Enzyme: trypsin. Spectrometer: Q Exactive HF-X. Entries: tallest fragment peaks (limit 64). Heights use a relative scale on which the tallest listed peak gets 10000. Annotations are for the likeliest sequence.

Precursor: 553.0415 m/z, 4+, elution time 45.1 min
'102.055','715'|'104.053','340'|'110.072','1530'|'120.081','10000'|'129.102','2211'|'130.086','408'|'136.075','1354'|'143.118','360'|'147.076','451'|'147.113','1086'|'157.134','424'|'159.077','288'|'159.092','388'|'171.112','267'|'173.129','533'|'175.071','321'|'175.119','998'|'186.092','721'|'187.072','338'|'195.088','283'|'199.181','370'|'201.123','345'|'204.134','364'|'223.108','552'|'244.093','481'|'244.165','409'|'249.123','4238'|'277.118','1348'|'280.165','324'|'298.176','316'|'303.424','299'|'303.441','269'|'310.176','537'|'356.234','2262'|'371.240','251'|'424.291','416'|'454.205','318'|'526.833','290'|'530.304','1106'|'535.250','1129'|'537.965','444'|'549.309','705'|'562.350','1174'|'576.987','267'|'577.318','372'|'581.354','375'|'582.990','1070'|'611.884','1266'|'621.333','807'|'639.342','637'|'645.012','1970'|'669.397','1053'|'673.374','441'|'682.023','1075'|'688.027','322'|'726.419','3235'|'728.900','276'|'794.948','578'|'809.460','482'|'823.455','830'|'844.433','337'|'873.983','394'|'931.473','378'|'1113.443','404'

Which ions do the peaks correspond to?
y1 +R at 175.119, y3 +PV at 371.240, y6++ +LAR at 356.234, y9++ +LLD at 526.833, y10++ +A at 562.350, y11++ +V at 611.884, y12++ +D at 669.397, y13++ +N at 726.419, y14++ +H at 794.948, y14+++ at 530.304, y15++ +G at 823.455, y15+++ at 549.309, y16++ +T at 873.983, y16+++ at 582.990, y17+++ +D at 621.333, y18+++ +A at 645.012, y19+++ +E at 688.027, b2 +FE at 277.118, y5-NH3 at 581.354, y7-NH3 at 809.460, a2 at 249.123, VA-CO internal at 143.118, TG internal at 159.077, VA internal at 171.112, AD internal at 187.072, GH internal at 195.088, immonium E at 102.055, immonium H at 110.072, immonium F at 120.081

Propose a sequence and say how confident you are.
FEADTGHNDVALLDLARPVR (secure, 99%)

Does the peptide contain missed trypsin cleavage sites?
None.

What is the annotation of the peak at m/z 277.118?
Ion b2 is the peak at m/z 277.118: the first 2 residues (FE), charge 1+.